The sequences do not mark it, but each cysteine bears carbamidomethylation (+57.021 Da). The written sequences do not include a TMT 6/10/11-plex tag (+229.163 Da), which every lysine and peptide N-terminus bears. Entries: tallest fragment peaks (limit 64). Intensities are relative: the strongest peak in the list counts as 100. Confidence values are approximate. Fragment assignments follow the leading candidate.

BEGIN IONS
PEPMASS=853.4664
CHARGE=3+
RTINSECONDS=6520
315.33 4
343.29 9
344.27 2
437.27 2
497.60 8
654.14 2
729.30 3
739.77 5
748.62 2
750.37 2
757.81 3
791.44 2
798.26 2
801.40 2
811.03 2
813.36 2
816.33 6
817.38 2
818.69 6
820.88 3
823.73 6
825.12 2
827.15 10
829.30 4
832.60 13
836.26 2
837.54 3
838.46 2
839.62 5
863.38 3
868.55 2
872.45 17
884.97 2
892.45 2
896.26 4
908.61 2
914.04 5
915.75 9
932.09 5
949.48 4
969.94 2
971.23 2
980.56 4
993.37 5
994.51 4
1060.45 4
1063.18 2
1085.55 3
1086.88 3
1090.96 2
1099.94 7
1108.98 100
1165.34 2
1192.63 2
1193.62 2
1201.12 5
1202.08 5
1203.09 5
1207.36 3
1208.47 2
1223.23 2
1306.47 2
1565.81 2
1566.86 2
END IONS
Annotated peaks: 892.45 y6; 497.60 y7 2+ +T; 823.73 y13 2+; 872.45 y14 2+ +P; 915.75 y15 2+ +S; 1108.98 y18 2+ +PCE; 343.29 b1 +I; 729.30 b4 +PCE; 816.33 b5 +S; 1565.81 b12; 1192.63 b18 2+; 315.33 a1; 817.38 b5 isotope; 1566.86 b12 isotope
Top hit: IPCESPPLEVVDTTASTKR (99%)
Modifications: only the fixed ones | Molecular formula: C105[13C]8H190N26[15N]2O36S | Precursor error: -2.1 ppm | Protein: Proliferation marker protein Ki-67 (MKI67, P46013) | Location: 2704-2722 | Protein's organism: Homo sapiens | Observed mass: 2557.377 Da | Residues whose order the peaks leave open: P2-E4, P7-D12, T14-K18

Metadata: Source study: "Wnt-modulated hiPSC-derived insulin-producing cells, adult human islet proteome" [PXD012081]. The sample is from Homo sapiens. The sample: run type: fraction series; material: hiPSC-derived pancreatic endocrine cells and adult pancreatic islets (mixed in TMT pool); extract: basic pH reversed-phase peptide fraction. The protease here was trypsin. Acquisition details: instrument Orbitrap Fusion, fragmentation CID. Expect fragment mass errors of up to 0.5 m/z.